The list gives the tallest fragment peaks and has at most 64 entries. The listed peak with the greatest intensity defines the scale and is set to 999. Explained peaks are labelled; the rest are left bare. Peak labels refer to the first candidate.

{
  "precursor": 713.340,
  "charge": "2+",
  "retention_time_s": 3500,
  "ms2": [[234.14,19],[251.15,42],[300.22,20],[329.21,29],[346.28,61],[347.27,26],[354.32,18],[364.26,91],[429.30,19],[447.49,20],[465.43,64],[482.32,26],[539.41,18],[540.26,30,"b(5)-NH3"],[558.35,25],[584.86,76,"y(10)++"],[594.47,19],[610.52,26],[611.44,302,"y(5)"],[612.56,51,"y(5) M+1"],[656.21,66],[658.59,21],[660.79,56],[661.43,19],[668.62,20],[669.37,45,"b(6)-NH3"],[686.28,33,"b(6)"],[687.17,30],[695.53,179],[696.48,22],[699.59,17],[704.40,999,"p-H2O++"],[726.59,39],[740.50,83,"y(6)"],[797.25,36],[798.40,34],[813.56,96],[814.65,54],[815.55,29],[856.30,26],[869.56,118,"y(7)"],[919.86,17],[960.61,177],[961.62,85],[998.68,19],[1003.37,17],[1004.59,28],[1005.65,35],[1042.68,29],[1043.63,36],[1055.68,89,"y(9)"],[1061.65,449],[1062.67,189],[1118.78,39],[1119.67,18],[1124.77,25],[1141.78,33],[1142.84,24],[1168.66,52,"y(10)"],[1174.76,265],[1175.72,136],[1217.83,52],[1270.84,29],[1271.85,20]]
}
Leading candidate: QELGEEEPELSR(+10.01) (99%)
PTMs: a heavy SILAC label on R12
Calculated mass: 1424.6659 Da
Organism: Staphylococcus aureus

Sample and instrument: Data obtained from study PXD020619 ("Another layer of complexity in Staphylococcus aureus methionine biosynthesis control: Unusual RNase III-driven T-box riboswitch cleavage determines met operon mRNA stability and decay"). The sample comes from Staphylococcus aureus subsp. aureus str. Newman. Digestion: trypsin. Fragmentation: CID. Fragment masses are of low resolution, good to about 0.5 m/z.